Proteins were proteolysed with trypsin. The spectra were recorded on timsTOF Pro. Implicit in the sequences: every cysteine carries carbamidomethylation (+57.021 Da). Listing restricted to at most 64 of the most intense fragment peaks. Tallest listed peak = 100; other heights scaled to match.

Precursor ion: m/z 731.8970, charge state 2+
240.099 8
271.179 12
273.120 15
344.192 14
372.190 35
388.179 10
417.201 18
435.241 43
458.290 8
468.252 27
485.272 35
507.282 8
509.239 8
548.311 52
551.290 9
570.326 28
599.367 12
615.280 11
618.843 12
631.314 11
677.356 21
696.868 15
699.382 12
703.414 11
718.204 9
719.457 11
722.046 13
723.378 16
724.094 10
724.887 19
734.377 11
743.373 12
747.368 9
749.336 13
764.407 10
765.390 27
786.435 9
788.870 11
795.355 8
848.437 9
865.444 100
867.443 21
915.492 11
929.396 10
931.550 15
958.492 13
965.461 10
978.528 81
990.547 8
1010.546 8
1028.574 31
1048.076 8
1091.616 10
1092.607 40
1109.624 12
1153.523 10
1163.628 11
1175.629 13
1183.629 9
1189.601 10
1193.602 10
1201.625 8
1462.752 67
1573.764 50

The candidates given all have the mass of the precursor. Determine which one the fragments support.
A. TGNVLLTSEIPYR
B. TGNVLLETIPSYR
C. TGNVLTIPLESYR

Pick A, TGNVLLTSEIPYR.

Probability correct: 99%
Interpreted peaks: y3 at 435.241, y4 at 548.311, y5 at 677.356, y6 at 764.407, y7 at 865.444, y8 at 978.528, y9 at 1091.616, b3 at 273.120, b4 at 372.190, b5 at 485.272, b8 at 786.435, b9 at 915.492, b10 at 1028.574, y6-NH3 at 747.368, b5-NH3 at 468.252, b10-H2O at 1010.546, a4 at 344.192, prec-NH3 2+ at 723.378